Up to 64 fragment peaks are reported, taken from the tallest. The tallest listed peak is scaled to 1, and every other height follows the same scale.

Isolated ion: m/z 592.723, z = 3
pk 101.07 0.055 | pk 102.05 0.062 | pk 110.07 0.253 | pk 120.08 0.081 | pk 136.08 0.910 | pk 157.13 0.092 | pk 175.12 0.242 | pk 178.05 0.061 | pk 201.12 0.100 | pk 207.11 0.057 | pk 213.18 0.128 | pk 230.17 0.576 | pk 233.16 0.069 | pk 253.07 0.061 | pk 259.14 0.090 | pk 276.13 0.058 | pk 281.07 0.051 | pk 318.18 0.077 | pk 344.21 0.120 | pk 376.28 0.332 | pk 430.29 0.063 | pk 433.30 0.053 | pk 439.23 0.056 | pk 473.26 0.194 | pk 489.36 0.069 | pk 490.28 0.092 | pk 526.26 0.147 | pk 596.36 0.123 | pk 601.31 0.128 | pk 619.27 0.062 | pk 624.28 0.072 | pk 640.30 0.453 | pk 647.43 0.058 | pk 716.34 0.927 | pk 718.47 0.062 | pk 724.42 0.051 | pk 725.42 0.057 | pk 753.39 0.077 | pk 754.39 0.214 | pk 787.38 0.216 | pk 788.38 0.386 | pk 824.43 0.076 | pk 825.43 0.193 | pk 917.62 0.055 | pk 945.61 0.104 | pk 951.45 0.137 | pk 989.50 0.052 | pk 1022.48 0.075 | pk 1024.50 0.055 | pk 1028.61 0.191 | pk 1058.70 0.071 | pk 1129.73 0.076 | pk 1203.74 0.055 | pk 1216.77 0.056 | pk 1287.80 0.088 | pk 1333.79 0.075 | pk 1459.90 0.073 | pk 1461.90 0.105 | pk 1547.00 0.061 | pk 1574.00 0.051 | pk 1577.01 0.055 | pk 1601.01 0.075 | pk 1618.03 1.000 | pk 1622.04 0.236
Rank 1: TK[+229.1629]K[+229.1629]ELASALK[+229.1629] (confidence 0.85)
Formula: C72[13C]12H149N16[15N]3O21; Monoisotopic mass: 1775.1489 Da; Explained intensity: 16%; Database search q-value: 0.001
Peak labels: 102.05 [imm(E)]; 230.17 [cleaved tag]; 376.28 [y1+]; 489.36 [y2+]; 647.43 [y4+]; 718.47 [y5+]; 917.62 [a4+]; 945.61 [b4+]; 1058.70 [b5+]; 1129.73 [b6+]; 1216.77 [b7+]; 1287.80 [b8+]

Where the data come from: This one is from Homo sapiens. Sample details: material: esophageal biopsy; multiplexed: Barrett's esophagus, paired adjacent normal and non-Barrett's control biopsies. Proteolytic enzyme: trypsin. For these measurements the instrument was Q Exactive HF-X. Fragment m/z values are singly charged equivalents where a charge could be assigned, and as recorded otherwise.